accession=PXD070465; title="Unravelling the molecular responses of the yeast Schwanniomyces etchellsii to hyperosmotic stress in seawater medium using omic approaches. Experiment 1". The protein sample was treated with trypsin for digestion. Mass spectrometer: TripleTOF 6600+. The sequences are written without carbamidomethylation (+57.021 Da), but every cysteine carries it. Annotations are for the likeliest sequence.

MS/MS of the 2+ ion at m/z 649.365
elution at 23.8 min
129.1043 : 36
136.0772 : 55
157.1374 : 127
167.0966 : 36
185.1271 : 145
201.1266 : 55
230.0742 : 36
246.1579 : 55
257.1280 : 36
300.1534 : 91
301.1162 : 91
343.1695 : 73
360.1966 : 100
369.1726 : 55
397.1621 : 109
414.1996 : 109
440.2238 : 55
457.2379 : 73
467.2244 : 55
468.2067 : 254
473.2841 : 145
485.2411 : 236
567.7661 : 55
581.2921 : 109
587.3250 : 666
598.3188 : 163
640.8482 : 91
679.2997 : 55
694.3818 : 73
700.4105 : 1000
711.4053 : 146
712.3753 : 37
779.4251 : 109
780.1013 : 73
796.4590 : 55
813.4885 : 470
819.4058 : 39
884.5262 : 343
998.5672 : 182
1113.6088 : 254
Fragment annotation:
ion	m/z
y2	246.16
y3	360.20
y4	473.28
y5	587.33
y6	700.41
y7	813.49
y8	884.53
y9	998.57
y10	1113.61
b2	185.13
b3	300.15
b4	414.20
b5	485.24
b6	598.32
b7	711.41
y3-NH3	343.17
y7-NH3	796.46
b5-H2O	467.22
b5-NH3	468.21
b6-NH3	581.29
b7-NH3	694.38
a5	457.24
prec-NH3^2	640.85
int(DNA)	301.12
Best match: ALDNALINLNAR (firm, 99%)
Mods: none
Monoisotopic mass: 1296.7150 Da
Explained intensity: 84%
Backbone bonds with an ion: 9 of 11
Order not fixed by the main ion series: A1-L2, A11-R12